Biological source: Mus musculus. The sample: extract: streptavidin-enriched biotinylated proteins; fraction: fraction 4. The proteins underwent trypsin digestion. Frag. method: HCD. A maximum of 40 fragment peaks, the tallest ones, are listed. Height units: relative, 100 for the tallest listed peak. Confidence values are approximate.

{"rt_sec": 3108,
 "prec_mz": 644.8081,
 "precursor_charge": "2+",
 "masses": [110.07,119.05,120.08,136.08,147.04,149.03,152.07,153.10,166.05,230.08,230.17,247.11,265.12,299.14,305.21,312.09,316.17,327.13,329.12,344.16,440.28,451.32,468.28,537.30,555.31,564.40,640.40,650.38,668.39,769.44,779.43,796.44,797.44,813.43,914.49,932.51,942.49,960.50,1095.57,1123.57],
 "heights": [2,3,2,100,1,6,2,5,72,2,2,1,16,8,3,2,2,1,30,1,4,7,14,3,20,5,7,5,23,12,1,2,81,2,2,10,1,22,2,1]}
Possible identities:
1. (+304.21)-YSLEYYM(+15.99), near certain, 99%
PTMs: a TMTpro tag on the N-terminus and oxidation on M7
Calculated mass: 1287.6018 Da
Error: -0.1 ppm
Matched intensity: 90%
Backbone bonds with an ion: 6 of 6
Order not fixed by the main ion series: none
Interpreted peaks:
136.08 → imm Y
166.05 → y1
265.12 → y2-CH4SO
299.14 → int(YY-CO)
305.21 → cleaved tag
327.13 → int(YY)
329.12 → y2
440.28 → a1
468.28 → b1
537.30 → b2-H2O
555.31 → b2
640.40 → a3
650.38 → b3-H2O
668.39 → b3
769.44 → a4
779.43 → b4-H2O
797.44 → b4
932.51 → a5
942.49 → b5-H2O
960.50 → b5
1095.57 → a6
1123.57 → b6